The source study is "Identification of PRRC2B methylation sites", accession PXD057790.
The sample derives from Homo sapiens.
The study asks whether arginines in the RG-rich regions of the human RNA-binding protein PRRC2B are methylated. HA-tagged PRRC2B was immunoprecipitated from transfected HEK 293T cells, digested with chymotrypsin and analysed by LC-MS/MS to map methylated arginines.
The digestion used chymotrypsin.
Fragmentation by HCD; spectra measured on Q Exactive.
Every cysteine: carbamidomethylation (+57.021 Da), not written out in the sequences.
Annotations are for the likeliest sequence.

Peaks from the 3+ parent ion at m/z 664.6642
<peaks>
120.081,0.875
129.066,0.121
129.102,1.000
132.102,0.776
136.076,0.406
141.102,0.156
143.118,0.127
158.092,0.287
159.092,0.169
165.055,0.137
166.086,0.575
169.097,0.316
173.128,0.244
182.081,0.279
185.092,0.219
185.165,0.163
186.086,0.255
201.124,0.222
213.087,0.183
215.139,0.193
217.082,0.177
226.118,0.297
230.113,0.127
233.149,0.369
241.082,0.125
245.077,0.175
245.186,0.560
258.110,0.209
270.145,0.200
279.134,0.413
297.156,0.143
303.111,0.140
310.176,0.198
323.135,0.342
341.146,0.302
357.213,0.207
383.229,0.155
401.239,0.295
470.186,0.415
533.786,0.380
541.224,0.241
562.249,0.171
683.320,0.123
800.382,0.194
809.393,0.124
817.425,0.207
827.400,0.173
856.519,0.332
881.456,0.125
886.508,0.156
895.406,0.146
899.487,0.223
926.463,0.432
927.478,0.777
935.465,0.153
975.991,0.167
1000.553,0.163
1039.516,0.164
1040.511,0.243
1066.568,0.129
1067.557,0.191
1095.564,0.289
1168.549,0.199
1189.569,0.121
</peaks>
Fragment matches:
y1: 132.102
b2-H2O: 213.087
y2: 245.186
internal AAD: 258.110
internal MNG: 303.111
b3-H2O: 341.146
b4-H2O: 470.186
b5-H2O: 541.224
b15-NH3^2: 800.382
y15^2: 817.425
y16^2: 881.456
y8: 935.465
b10-H2O: 1039.516
b11-H2O: 1168.549
Assignment: ETQEAADKAIEKMNGMLL (strong, 90%)
Elemental formula: C83H142N22O30S2
Calculated monoisotopic mass: 1990.9704 Da
Mass error: +0.2 ppm
Backbone bonds with an ion: 5 of 17
Order not shown by the fragments: E1-T2, E4-I10, E11-M16